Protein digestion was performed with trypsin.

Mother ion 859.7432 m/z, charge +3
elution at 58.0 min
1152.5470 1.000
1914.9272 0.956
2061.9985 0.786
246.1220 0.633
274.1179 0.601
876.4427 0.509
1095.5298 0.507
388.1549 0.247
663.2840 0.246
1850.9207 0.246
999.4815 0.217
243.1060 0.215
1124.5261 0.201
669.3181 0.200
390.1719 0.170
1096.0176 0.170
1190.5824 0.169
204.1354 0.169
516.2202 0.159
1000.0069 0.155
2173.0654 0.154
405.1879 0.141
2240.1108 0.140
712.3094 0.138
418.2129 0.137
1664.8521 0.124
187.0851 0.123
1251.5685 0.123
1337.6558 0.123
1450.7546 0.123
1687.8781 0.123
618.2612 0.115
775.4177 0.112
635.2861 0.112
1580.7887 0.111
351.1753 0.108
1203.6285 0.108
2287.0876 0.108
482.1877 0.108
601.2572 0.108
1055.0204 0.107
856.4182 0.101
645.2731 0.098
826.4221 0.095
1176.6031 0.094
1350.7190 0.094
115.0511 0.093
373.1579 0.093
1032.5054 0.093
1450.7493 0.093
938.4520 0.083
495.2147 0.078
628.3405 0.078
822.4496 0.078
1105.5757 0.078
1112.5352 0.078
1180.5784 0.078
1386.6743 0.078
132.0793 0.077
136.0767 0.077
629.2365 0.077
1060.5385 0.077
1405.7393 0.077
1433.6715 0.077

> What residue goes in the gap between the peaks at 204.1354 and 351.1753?
Measured gap 147.0399 versus residue mass 147.0354: a match to methionine (M) with oxidation.

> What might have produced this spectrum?
SWNQFYSDVLGRPTTLTEMM(ox)GK (prob. 85%) / SWNQFYSDVLGRPTTLTEM(ox)MGK (prob. 10%)
Same sequence; the site is what is uncertain.

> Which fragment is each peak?
Y immonium 136.08
y2 204.14
internal NQ 243.11
a2 246.12
b2 274.12
y3 351.18
b3 388.15
internal NQF 390.17
y4-CH4SO 418.21
b4 516.22
a5 635.29
b5-H2O 645.27
b5 663.28
y12 2+ 669.32
y6 712.31
y14 2+ 775.42
b14 2+ 826.42
y16 2+ 876.44
y10-CH4SO 1060.54
y19 2+ 1095.53
y19 2+ 13C 1096.02
y10 1124.53
y20 2+ 1152.55
y12 1337.66
y13-NH3 1433.67
y13 1450.75
y15 1664.85
y16-CH4SO 1687.88
y17-CH4SO 1850.92
y17 1914.93
y18 2062.00
y19-NH3 2173.07
y20-CH4SO 2240.11
y20-NH3 2287.09

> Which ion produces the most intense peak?
At m/z 1152.5470 the ion is y20 2+, which denotes the last 20 residues (NQFYSDVLGRPTTLTEMMGK), charge 2+.

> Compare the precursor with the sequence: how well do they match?
Expected m/z 859.7419; deviation +1.5 ppm.

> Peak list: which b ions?
b2, b3, b4, b5 and b14.